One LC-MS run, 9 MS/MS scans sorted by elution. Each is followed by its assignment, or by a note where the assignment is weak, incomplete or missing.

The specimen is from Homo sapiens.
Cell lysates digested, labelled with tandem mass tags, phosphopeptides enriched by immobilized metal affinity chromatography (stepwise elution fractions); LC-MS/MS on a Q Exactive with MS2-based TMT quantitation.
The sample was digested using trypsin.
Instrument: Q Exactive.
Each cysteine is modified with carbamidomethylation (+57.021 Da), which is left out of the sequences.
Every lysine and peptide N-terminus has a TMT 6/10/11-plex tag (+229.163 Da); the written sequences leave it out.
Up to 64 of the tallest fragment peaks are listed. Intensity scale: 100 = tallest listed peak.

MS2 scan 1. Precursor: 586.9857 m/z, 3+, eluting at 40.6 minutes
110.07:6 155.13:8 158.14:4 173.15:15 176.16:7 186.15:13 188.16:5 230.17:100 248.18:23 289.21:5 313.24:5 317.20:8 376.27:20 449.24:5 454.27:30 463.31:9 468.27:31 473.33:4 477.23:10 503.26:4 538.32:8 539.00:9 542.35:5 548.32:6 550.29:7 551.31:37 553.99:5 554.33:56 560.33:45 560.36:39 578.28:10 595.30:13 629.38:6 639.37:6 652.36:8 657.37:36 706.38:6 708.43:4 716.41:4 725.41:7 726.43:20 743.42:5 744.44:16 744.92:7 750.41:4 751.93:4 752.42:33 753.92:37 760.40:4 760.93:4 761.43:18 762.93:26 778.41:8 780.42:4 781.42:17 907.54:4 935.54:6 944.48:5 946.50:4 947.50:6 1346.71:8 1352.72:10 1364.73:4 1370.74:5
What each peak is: y1 376.27, y2 463.31, y3 560.36, b1 317.20, b2 477.23, b3 578.28, b4 935.54, b4^2 468.27, y3-18 542.35, y4-98 629.38, y5-98 726.43, b6-98^2 551.31, a1 289.21, a2 449.24, a3 550.29, a4 907.54, parent-98^3 554.33, intact tag 230.17
Best hit: SCTKPS(+79.97)PSK (almost certain)
Chemical formula: C64[13C]12H131N15[15N]3O24PS
Monoisotopic mass: 1757.9356 Da
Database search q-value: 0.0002
Precursor neutral mass: 1757.935 Da

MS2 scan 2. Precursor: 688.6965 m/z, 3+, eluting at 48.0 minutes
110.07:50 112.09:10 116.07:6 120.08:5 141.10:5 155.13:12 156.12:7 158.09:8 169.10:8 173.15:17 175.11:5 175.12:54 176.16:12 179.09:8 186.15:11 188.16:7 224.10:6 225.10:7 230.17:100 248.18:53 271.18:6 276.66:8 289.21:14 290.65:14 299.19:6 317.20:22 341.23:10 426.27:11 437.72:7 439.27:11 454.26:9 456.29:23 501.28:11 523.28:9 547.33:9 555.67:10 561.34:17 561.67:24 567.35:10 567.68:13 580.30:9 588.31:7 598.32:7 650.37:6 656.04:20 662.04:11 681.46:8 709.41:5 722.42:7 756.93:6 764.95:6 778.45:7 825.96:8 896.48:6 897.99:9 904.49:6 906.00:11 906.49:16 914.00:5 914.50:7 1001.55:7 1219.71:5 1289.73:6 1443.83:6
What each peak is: y1 175.12, y4 456.29, y12 1443.83, y12^2 722.42, b1 317.20, b2 454.26, y1-17 158.09, y2-17 271.18, y4-17 439.27, y13-98^2 756.93, b3-98 523.28, b4-98 580.30, b4-98^2 290.65, b14-98^2 896.48, a1 289.21, a2 426.27, parent-98^3 656.04, immonium H 110.07, immonium R-17 112.09, immonium F 120.08, intact tag 230.17
Best hit: SHS(+79.97)GPAGSFNKPAIR (highly likely)
Chemical formula: C82[13C]8H145N24[15N]2O27P
Monoisotopic mass: 2063.0719 Da
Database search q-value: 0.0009
Precursor neutral mass: 2063.068 Da

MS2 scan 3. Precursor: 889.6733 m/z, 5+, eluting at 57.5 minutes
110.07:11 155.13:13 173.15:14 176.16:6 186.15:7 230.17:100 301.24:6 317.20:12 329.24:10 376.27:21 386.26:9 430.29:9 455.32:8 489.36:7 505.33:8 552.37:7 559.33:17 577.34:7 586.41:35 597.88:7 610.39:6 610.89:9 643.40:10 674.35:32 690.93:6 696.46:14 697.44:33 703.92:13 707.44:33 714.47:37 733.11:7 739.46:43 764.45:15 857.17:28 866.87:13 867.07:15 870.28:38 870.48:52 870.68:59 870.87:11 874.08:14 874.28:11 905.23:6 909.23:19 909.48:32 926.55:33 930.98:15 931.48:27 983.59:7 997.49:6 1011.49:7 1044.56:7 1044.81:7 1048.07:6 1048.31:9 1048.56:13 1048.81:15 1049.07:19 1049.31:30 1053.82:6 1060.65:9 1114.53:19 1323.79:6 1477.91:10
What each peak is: y1 376.27, y2 489.36, y3 586.41, y4 714.47, y6 926.55, y8^2 690.93, y9 1477.91, y9^2 739.46, y13^2 1060.65, y13^3 707.44, b1 317.20, b2 430.29, b3 559.33, b12^2 930.98, y4-18 696.46, y4-17 697.44, internal-KPP 552.37, internal-PTSK 643.40, internal-PPKPD 764.45, immonium H 110.07, intact tag 230.17, b12^2+i 931.48
Best hit: SLENETLNKEEDCHS(+79.97)PTSKPPKPDQPLK (more likely than not) / SLENET(+79.97)LNKEEDCHSPTSKPPKPDQPLK (less likely)
Localization is not certain.
Precursor neutral mass: 4443.330 Da

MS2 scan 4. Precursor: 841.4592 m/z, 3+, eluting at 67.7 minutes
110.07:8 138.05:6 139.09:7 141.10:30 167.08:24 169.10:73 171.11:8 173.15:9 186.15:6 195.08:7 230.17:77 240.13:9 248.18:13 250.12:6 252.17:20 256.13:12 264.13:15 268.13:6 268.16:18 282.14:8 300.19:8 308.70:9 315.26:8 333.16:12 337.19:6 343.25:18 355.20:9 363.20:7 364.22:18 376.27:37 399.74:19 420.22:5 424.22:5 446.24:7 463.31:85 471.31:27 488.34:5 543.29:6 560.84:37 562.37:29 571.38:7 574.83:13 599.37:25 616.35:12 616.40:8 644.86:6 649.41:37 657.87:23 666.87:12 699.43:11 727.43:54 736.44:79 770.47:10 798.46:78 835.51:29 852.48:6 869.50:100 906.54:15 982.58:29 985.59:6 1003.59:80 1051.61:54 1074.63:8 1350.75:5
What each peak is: y1 376.27, y2 463.31, y3 562.37, y4 649.41, y5 736.44, y6 835.51, y7 906.54, y8 1003.59, y9 1074.63, b1 343.25, b2 471.31, b3 599.37, b4 727.43, b5 798.46, b6 869.50, b7 982.58, y8-18 985.59, b6-17 852.48, b8-98 1051.61, b11-98 1350.75, a1 315.26, a3 571.38, a4 699.43, a5 770.47, internal-AP-28 141.10, internal-AP 169.10, internal-AV 171.11, internal-APA 240.13, internal-PAV 268.16, internal-PAVS 355.20, intact tag 230.17
Best hit: LQQQAALS(+79.97)PTTAPAVSSVSK (almost certain)
Chemical formula: C101[13C]8H187N26[15N]2O37P
Monoisotopic mass: 2521.3559 Da
Precursor neutral mass: 2521.356 Da

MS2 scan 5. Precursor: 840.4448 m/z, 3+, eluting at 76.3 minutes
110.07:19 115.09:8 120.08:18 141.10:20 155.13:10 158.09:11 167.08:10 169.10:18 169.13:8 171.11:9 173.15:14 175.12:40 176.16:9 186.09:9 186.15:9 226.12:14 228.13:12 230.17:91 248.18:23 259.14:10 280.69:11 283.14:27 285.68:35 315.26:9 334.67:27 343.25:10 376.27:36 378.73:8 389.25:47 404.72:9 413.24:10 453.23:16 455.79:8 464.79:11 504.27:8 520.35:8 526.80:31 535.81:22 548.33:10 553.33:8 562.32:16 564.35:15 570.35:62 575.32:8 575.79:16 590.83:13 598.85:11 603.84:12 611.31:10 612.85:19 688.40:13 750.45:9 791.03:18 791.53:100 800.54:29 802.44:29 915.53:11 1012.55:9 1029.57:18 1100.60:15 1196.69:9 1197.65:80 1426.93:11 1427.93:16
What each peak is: y1 175.12, y3 389.25, y4 504.27, y5 575.32, y6 688.40, y7 802.44, y8 915.53, y9 1029.57, y10 1100.60, y11 1197.65, b3^2 334.67, b8^2 575.79, b9^2 611.31, y1-17 158.09, y2-17 259.14, y9-17 1012.55, b3-98 570.35, b3-98^2 285.68, b6-98^2 413.24, b6-18^2 453.23, b8-98^2 526.80, b9-98^2 562.32, b10-98^2 612.85, internal-PA-28 141.10, internal-PA 169.10, internal-NA 186.09, internal-IN 228.13, internal-PAN 283.14, intact tag 230.17
Best hit: TRT(+79.97)PASINATPANINLADLTR (highly likely) / T(+79.97)RTPASINATPANINLADLTR (less likely)
Localization is not certain.
Chemical formula: C101[13C]4H181N31[15N]O37P
Monoisotopic mass: 2518.3108 Da
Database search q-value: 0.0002
Precursor neutral mass: 2518.313 Da

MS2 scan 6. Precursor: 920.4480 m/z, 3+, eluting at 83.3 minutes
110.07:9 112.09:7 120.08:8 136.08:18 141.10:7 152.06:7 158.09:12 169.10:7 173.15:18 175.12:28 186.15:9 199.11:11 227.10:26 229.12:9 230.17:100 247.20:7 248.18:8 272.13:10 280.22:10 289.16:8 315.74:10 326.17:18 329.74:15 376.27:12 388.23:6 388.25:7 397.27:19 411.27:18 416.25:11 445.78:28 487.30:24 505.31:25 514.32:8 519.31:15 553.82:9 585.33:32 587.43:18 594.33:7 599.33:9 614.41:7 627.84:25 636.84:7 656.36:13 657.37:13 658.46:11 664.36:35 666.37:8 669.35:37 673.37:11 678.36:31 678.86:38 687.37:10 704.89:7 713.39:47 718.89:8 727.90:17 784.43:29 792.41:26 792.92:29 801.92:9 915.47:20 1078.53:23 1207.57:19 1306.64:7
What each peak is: y1 175.12, y2 289.16, y3 388.23, y4 487.30, y6 713.39, y7 784.43, y8 915.47, y9 1078.53, y10 1207.57, y11 1306.64, b1 587.43, b2 658.46, b2^2 329.74, b3^2 411.27, y1-17 158.09, y2-17 272.13, b4-98^2 445.78, b5-98^2 519.31, b6-98^2 599.33, b7-98^2 627.84, b8-98^2 678.36, b9-98^2 727.90, b10-98^2 792.41, internal-AP-28 141.10, internal-AP 169.10, internal-PE-28 199.11, internal-PE 227.10, internal-VE 229.12, internal-PEV 326.17, immonium R-17 112.09, immonium F 120.08, immonium Y 136.08, intact tag 230.17, b8-98^2+i 678.86, b10-98^2+i 792.92
Best hit: KAYS(+79.97)FCGTVEYMAPEVVNR (almost certain)
Chemical formula: C114[13C]8H190N27[15N]2O37PS2
Monoisotopic mass: 2758.3266 Da
Precursor neutral mass: 2758.322 Da

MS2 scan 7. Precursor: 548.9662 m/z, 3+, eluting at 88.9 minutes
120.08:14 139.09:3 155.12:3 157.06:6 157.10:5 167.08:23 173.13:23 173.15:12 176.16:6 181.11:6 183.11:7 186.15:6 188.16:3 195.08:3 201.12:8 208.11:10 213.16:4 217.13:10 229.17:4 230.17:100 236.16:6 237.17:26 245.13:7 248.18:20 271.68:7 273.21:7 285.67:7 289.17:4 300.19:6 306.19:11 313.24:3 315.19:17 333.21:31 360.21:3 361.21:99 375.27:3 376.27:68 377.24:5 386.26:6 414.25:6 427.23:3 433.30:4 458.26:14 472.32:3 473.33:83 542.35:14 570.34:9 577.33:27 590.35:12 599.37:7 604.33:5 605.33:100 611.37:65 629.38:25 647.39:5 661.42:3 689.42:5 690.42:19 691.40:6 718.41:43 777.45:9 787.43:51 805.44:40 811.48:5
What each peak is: y1 376.27, y2 473.33, y2^2 237.17, b1 361.21, b2 458.26, b3 605.33, b4 718.41, b5 805.44, y3-98 542.35, y3-98^2 271.68, y4-98 629.38, y4-98^2 315.19, b5-18 787.43, a1 333.21, a3 577.33, a4 690.42, a5 777.45, internal-LS-28 173.13, internal-LS-18 183.11, internal-LS 201.12, internal-PF-28 217.13, internal-PF 245.13, immonium F 120.08, intact tag 230.17
Best hit: MPFLSISS(+79.97)PK (almost certain)
Chemical formula: C67[13C]8H124N13[15N]2O21PS
Monoisotopic mass: 1643.8764 Da
Precursor neutral mass: 1643.877 Da

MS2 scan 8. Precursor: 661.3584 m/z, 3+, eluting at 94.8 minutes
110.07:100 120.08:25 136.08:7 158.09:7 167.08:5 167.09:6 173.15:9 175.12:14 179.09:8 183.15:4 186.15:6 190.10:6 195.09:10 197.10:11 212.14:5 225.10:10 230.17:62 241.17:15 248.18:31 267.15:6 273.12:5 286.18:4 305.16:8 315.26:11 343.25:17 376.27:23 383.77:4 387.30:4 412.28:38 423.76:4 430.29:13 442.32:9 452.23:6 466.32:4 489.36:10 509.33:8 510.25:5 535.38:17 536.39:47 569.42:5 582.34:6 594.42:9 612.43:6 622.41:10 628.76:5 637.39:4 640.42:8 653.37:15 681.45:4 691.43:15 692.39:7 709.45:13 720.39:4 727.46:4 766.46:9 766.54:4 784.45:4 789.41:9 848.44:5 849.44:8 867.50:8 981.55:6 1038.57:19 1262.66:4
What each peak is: y1 175.12, y4 582.34, y5 653.37, y6 766.46, y7 867.50, y8 981.55, y9 1038.57, y11 1262.66, b1 343.25, b2 510.25, b4 720.39, y1-17 158.09, y2-17 305.16, y3-17 452.23, b2-98 412.28, b3-98 509.33, b4-98 622.41, b5-98 709.45, b5-18 789.41, b6-98^2 423.76, a1 315.26, a4 692.39, internal-HG-28 167.09, internal-HG 195.09, internal-SH-28 197.10, internal-SH 225.10, internal-GNT 273.12, internal-TIA 286.18, immonium H 110.07, immonium F 120.08, intact tag 230.17
Best hit: LS(+79.97)PISHGNTIALFFR (highly likely)
Chemical formula: C86[13C]4H142N22[15N]O25P
Monoisotopic mass: 1981.0389 Da
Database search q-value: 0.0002
Precursor neutral mass: 1981.053 Da

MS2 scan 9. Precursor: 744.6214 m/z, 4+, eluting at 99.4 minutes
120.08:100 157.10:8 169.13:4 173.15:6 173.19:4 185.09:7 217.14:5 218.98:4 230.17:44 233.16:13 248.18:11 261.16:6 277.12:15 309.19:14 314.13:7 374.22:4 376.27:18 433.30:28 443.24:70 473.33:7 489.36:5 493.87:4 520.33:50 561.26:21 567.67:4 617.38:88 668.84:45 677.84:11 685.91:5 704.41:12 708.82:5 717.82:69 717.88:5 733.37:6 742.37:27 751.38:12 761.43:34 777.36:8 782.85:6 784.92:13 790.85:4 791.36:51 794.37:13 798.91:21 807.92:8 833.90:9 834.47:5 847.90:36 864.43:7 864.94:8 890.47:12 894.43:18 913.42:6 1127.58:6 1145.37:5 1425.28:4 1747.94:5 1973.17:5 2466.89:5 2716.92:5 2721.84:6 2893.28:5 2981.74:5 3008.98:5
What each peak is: y1 376.27, y2 433.30, y3 520.33, y4 617.38, y4^2 309.19, y5 704.41, y6 761.43, y7 890.47, b2 374.22, b5 794.37, b8^2 561.26, b11^2 717.82, b12^2 791.36, b13^2 847.90, b14^2 913.42, b3-98 443.24, b11-98^2 668.84, b11-18^2 708.82, b12-98^2 742.37, b12-17^2 782.85, b13-98^2 798.91, b14-98^2 864.43, internal-SP-28 157.10, internal-SP 185.09, internal-FL-28 233.16, internal-FL 261.16, internal-FE 277.12, internal-PTD 314.13, immonium F 120.08, intact tag 230.17, b14-98^2+i 864.94
Best hit: SGS(+79.97)PRPTEPTDFLMLFEGSPSGK (almost certain)
Chemical formula: C123[13C]8H206N29[15N]2O43PS
Monoisotopic mass: 2974.4553 Da
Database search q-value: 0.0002
Precursor neutral mass: 2974.456 Da